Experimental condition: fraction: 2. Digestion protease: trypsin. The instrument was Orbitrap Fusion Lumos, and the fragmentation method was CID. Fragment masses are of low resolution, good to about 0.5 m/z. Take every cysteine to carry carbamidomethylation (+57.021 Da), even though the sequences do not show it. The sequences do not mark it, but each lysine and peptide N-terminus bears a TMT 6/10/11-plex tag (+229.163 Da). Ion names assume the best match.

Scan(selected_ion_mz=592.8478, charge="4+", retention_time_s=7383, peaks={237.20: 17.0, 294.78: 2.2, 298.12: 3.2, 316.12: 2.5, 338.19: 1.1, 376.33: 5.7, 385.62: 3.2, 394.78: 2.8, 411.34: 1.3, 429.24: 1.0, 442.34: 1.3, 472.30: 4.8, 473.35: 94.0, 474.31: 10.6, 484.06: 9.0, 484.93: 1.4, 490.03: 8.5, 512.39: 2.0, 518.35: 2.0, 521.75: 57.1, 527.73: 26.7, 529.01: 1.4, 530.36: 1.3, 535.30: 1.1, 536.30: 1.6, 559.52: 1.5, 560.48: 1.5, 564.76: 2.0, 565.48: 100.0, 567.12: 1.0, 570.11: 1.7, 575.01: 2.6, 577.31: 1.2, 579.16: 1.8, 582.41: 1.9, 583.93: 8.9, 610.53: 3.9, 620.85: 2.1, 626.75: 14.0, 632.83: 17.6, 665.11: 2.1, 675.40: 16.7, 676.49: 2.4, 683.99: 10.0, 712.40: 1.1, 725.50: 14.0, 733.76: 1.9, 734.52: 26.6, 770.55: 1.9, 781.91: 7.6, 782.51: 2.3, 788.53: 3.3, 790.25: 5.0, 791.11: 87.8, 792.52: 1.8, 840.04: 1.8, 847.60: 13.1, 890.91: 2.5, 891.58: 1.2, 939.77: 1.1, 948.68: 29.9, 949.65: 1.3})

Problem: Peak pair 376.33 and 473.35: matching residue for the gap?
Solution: A residue mass of 97.05, that of proline (P), matches the observed gap of 97.02.

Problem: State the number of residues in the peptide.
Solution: 15 residues in total.

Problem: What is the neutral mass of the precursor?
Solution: Taking the proton mass 1.00728 off the m/z and then multiplying by 4 gives 2367.362 Da.

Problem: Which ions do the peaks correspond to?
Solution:
* 376.33 = y1 +K
* 473.35 = y2 +P
* 237.20 = y2++
* 294.78 = y3++ +D
* 675.40 = y4 +S
* 788.53 = y5 +L
* 394.78 = y5++
* 734.52 = b2 +FK
* 575.01 = b6++
* 610.53 = b7++ +A
* 683.99 = b8++ +F
* 791.11 = b10++ +TI
* 847.60 = b11++ +L
* 890.91 = b12++ +S
* 948.68 = b13++ +D
* 725.50 = b9-H2O++
* 474.31 = y2 13C
* 676.49 = y4 13C

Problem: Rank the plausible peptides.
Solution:
#1 FKEVGEAFTILSDPK 99%

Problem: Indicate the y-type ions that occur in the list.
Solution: y1, y2, y3, y4 and y5.

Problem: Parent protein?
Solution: DnaJ homolog subfamily C member 7 (DNAJC7, Q99615), residues 428 to 442.

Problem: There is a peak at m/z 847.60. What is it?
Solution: m/z 847.60 is b11++: the first 11 residues (FKEVGEAFTIL), charge 2+.

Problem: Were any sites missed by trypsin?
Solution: 1, on the C-terminal side of K2.